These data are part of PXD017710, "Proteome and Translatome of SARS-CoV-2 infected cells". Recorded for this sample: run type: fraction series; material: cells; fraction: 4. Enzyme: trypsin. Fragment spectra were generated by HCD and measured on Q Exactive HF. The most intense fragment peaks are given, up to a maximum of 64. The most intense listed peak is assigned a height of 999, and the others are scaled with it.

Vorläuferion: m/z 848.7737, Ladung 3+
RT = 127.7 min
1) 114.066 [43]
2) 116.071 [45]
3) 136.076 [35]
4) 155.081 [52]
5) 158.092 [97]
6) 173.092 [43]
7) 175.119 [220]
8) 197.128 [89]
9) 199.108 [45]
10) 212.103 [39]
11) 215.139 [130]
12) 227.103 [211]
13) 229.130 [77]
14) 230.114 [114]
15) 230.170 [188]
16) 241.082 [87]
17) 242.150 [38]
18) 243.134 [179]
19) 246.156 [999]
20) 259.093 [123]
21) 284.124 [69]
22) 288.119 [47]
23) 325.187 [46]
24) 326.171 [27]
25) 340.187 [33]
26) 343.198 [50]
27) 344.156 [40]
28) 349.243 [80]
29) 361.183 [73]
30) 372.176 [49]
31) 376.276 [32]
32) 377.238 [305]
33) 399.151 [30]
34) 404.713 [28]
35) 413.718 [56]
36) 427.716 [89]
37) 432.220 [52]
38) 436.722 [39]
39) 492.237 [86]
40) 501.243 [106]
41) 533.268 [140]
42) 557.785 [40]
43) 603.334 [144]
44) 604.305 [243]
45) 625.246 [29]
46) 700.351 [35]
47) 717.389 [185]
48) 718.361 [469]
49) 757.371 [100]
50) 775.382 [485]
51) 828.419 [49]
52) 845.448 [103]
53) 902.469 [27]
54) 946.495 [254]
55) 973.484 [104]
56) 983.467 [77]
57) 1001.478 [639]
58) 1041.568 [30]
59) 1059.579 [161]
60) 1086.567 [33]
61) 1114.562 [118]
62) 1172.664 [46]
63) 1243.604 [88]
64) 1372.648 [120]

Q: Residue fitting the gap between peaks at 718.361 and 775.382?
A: The separation is 57.021, consistent with glycine (G) at residue mass 57.021.

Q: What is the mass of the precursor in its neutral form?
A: It comes to 2543.299 Da, via (m/z − 1.00728) × 3.

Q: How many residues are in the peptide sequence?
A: Its length is 21 residues.

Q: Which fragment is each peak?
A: [(175.119, "y1"), (246.156, "y2"), (361.183, "y3"), (432.220, "y4"), (533.268, "y5"), (604.305, "y6"), (717.389, "y7"), (845.448, "y8"), (946.495, "y9"), (1059.579, "y10"), (1172.664, "y11"), (377.238, "b1"), (603.334, "b3"), (718.361, "b4"), (775.382, "b5"), (1001.478, "b7"), (1114.562, "b8"), (1243.604, "b9"), (1372.648, "b10"), (158.092, "y1-NH3"), (229.130, "y2-NH3"), (344.156, "y3-NH3"), (828.419, "y8-NH3"), (1041.568, "y10-H2O"), (700.351, "b4-H2O"), (757.371, "b5-H2O"), (983.467, "b7-H2O"), (349.243, "a1"), (973.484, "a7"), (1086.567, "a8"), (155.081, "int GP"), (173.092, "int AT"), (197.128, "int LT-H2O"), (199.108, "int PE-CO"), (212.103, "int TQ-H2O"), (215.139, "int LT"), (227.103, "int PE"), (230.114, "int TQ"), (241.082, "int EE-H2O"), (242.150, "int QL"), (243.134, "int EL"), (259.093, "int EE"), (284.124, "int GPE"), (288.119, "int TAD"), (325.187, "int LTQ-H2O"), (340.187, "int PEL"), (343.198, "int LTQ"), (372.176, "int ELE"), (399.151, "int PEDG"), (625.246, "int PEDGPE"), (230.170, "tag ion")]

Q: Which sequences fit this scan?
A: [TMT6plex]-FPEDGPELEEILTQLATADAR
Match confidence: 99%

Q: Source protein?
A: Dipeptidyl peptidase 3 (DPP3, Q9NY33), residues 704 to 724.

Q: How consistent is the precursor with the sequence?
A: The calculated m/z is 848.7725, so the error is +1.4 ppm.